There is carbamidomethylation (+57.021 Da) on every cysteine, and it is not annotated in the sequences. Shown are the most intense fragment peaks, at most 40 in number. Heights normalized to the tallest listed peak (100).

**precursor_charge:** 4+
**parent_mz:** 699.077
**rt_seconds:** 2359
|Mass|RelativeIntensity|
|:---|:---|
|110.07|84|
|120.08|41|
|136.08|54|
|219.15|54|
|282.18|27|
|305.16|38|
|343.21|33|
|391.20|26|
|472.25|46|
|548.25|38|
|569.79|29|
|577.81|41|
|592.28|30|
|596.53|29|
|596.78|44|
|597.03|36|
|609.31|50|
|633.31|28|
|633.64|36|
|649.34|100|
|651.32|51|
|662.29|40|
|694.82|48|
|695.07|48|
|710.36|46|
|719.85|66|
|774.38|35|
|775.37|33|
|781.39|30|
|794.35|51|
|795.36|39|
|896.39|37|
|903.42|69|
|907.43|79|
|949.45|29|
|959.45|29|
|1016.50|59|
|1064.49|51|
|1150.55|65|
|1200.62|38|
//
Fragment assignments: 343.21 y3+, 472.25 y4+, 609.31 y5+, 305.16 y5++, 710.36 y6+, 781.39 y7+, 391.20 y7++, 569.79 y10++, 651.32 y11++, 719.85 y12++, 949.45 y16++, 633.31 y16+++, 548.25 b5+, 662.29 b6+, 896.39 b8+, 1064.49 b10+, 592.28 y5-NH3+, 775.37 y13-NH3++, 694.82 prec-NH3++++, 110.07 Imm-H, 120.08 Imm-F, 136.08 Imm-Y, 633.64 y16+++ isotope, 695.07 prec-NH3++++ isotope
Proposed peptide: (pyro)-QDAIHNFSPAYQHYTQQATHEAPR (confidence 0.99)
Modified residues: cyclisation to pyroglutamate on the N-terminus
Formula: C123H173N37O39
Intensity explained: 56%
Bonds covered: 12 of 23
Source protein: Transmembrane protein 184A (TMEM184A, Q6ZMB5)
Location: 361-384
Species: Homo sapiens
Residues the ladder does not order: Q1-H5, F7-S8, P9-A10, Y11-Q12, T15-Q17, A22-R24

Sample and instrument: Species sampled: Homo sapiens. The method of fragmentation was HCD.